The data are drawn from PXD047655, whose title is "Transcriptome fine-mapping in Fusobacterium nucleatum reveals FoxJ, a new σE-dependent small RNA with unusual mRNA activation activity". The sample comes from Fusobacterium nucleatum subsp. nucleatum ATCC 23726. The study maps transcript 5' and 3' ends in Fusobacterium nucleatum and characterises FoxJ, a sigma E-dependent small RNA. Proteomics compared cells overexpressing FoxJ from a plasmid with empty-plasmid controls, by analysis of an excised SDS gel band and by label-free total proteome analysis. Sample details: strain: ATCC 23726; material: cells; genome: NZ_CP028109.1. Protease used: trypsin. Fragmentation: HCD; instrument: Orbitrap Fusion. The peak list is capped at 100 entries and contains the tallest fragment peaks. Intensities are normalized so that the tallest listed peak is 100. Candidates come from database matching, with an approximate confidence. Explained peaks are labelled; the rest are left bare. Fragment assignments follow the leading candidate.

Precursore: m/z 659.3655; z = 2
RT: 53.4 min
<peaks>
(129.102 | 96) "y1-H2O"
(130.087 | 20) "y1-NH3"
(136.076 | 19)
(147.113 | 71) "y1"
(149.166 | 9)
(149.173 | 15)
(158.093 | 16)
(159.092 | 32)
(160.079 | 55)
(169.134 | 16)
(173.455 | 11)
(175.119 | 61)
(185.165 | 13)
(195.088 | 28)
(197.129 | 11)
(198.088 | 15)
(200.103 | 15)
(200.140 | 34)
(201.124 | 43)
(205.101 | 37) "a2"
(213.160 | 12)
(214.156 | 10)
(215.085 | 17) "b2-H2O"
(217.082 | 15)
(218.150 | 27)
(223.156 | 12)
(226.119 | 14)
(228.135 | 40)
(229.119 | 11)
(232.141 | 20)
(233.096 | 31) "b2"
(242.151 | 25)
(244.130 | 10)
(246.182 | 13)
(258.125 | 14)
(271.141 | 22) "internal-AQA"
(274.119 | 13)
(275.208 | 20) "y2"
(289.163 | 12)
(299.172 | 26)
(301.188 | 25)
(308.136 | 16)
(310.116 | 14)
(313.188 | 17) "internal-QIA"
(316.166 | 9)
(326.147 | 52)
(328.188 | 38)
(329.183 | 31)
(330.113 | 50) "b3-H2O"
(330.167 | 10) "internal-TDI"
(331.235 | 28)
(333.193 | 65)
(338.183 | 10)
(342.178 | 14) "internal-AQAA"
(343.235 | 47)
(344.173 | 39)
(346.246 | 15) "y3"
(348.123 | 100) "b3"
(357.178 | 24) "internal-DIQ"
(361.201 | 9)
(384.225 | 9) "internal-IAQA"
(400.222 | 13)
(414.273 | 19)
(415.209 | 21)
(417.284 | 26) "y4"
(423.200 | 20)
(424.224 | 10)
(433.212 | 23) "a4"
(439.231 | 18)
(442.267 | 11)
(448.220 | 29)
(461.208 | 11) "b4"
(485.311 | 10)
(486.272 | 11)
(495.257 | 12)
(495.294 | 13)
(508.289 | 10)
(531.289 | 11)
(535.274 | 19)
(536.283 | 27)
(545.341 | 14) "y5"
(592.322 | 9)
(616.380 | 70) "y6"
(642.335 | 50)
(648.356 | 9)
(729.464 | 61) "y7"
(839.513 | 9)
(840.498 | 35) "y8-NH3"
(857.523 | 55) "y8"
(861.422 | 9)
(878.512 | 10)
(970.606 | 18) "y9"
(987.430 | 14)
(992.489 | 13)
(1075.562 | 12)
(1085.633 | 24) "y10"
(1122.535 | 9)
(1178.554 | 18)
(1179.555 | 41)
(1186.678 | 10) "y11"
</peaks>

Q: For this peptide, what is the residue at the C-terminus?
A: K = lysine.

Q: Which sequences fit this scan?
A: MTDIQIAQAAKK [99%]

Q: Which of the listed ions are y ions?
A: y1, y2, y3, y4, y5, y6, y7, y8, y9, y10 and y11.

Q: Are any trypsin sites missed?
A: 1 missed: after K11.

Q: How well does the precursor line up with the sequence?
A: From the calculated m/z, 659.3634, an error of +3.2 ppm follows.